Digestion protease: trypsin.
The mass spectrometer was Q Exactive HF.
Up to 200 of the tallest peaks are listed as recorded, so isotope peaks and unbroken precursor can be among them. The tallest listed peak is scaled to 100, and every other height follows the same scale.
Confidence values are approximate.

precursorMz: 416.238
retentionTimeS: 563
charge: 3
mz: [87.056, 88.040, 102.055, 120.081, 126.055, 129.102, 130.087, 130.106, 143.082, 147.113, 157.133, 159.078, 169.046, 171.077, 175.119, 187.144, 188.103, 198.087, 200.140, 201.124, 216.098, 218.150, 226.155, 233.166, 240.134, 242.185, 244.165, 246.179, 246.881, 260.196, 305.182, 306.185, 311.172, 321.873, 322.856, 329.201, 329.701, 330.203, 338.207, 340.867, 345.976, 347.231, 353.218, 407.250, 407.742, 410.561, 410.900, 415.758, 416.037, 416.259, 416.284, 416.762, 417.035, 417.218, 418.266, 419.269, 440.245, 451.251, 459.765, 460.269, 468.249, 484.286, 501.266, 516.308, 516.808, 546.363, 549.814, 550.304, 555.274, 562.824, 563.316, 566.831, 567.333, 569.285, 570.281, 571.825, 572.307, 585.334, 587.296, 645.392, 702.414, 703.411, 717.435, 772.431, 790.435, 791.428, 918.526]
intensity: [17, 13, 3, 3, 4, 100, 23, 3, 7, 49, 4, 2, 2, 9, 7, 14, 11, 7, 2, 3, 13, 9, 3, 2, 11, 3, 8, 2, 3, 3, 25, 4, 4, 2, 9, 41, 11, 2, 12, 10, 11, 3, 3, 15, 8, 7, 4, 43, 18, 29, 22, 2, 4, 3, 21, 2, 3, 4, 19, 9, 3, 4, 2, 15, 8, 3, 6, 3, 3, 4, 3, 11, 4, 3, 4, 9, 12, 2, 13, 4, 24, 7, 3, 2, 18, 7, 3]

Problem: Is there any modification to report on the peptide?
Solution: No, nothing to report.

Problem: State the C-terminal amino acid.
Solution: That is lysine (K).

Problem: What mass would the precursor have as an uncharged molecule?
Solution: 1245.692 Da, which is the difference m/z − 1.00728 multiplied by 3.

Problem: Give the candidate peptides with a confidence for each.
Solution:
* NTIKDEKIASK (prob. 0.85)
* NTIKDEKISAK (prob. 0.15)
Two adjacent residues could be the other way round.

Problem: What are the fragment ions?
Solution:
| m/z | ion |
|---|---|
| 87.06 | a_1 |
| 88.04 | D immonium |
| 102.06 | E immonium |
| 129.10 | y_1-H2O |
| 130.09 | y_1-NH3 |
| 130.11 | y_1-H2O isotope |
| 147.11 | y_1 |
| 159.08 | internal AS |
| 188.10 | a_2 |
| 198.09 | b_2-H2O |
| 201.12 | y_4-NH3++ |
| 216.10 | b_2 |
| 242.19 | internal IK |
| 305.18 | y_3 |
| 306.19 | y_3 isotope |
| 311.17 | b_3-H2O |
| 329.20 | y_6-H2O++ |
| 329.70 | y_6-H2O++ isotope |
| 330.20 | y_6-H2O++ 2nd isotope |
| 338.21 | y_6++ |
| 410.56 | p-NH3+++ |
| 418.27 | y_4 |
| 419.27 | y_4 isotope |
| 440.25 | b_4-NH3 |
| 451.25 | y_8-NH3++ |
| 459.77 | y_8++ |
| 460.27 | y_8++ isotope |
| 501.27 | internal KDEK |
| 516.31 | y_9++ |
| 516.81 | y_9++ isotope |
| 546.36 | y_5 |
| 555.27 | b_5-NH3 |
| 566.83 | y_10++ |
| 567.33 | y_10++ isotope |
| 572.31 | b_5 |
| 790.44 | y_7 |
| 918.53 | y_8 |

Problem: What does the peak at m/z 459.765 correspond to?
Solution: Identity of m/z 459.765: y_8++ - the last 8 residues (KDEKIASK), charge 2+.

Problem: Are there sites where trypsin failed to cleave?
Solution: Cleavage was missed after K4 and K7, for a total of 2.

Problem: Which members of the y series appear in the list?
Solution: y1, y3, y4, y5, y6, y7, y8, y9 and y10.

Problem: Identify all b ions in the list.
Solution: b2 and b5.